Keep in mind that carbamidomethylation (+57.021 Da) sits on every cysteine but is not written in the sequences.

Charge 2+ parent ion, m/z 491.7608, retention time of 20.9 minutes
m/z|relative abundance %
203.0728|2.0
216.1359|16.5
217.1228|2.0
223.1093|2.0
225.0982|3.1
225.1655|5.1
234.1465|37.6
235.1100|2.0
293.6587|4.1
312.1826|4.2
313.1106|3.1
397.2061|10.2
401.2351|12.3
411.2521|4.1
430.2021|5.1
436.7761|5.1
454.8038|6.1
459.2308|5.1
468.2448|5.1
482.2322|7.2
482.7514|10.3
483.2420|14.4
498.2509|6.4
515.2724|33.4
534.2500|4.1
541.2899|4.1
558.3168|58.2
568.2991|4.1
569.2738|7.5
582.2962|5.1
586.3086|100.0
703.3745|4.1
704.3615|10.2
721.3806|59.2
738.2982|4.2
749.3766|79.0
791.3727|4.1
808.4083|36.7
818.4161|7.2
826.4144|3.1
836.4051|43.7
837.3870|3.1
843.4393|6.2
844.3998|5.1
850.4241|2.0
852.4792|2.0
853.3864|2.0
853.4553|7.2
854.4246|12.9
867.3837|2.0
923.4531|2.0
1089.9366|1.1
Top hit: RLMNAYSK (prob. 0.99)
PTMs: none
Chemical formula: C42H71N13O12S
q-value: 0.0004
Observed mass: 981.507 Da
Order not shown by the fragments: L2-M3
Fragment annotation: y2+ +SK 234.1465 | y3+ +Y 397.2061 | y4+ +A 468.2448 | y5+ +N 582.2962 | y7+ +LM 826.4144 | b3+ +RLM 401.2351 | b4+ +N 515.2724 | b5+ +A 586.3086 | b5++ 293.6587 | b6+ +Y 749.3766 | b7+ +S 836.4051 | y2-H2O+ 216.1359 | y7-H2O+ 808.4083 | b4-NH3+ 498.2509 | b5-H2O+ 568.2991 | a5+ 558.3168 | a6+ 721.3806 | p-H2O++ 482.7514 | p-NH3++ 483.2420

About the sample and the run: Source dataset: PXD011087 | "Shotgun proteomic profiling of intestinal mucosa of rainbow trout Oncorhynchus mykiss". The analysed material came from Oncorhynchus mykiss. Conditions of this sample: material: posterior intestinal mucosa; treatment: mock exposure (sterile tryptic soya broth); time: 3 days post exposure; extract: FASP tryptic digest. Proteolytic enzyme: trypsin. The mass spectrometer used for acquisition was TripleTOF 5600.